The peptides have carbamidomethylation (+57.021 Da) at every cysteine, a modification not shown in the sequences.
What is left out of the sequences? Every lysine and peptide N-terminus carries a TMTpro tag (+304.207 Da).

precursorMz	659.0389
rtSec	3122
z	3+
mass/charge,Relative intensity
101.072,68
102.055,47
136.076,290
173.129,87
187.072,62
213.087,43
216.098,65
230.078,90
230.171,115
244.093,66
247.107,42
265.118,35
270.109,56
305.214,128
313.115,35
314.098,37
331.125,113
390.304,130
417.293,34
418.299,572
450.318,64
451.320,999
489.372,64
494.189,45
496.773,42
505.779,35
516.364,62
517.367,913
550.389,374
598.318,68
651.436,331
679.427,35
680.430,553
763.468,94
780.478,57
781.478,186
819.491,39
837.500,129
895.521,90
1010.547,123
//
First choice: LVYTNDQGETVK - 99%
Modifications: only the fixed ones
Elemental formula: C75[13C]14H145N17[15N]4O28
Precursor neutral mass: 1974.095 Da
Order taken from the database: none
Explained peaks: imm(Q) (101.072); imm(E) (102.055); imm(Y) (136.076); internal GE (187.072); internal TN (216.098); internal ND (230.078); internal DQ (244.093); internal YT-H2O (247.107); internal YT (265.118); intact tag (305.214); internal TND-H2O (313.115); internal TND (331.125); a1 (390.304); b1 (418.299); y1 (451.320); a2 (489.372); internal YTND (494.189); b2 (517.367); y2 (550.389); y3 (651.436); b3 (680.430); b4-H2O (763.468); y4 (780.478); b4 (781.478); y5-H2O (819.491); y5 (837.500); b5 (895.521); b6 (1010.547)

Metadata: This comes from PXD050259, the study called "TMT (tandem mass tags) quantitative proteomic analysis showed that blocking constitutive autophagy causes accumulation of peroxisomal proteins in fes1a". Taxonomy: Arabidopsis thaliana. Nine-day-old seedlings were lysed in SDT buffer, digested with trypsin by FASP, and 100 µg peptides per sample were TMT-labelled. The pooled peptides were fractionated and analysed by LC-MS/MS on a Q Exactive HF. Recorded for this sample: material: seedlings; medium: MS solid medium. For digestion, trypsin was used. Acquisition: HCD on Q Exactive HF.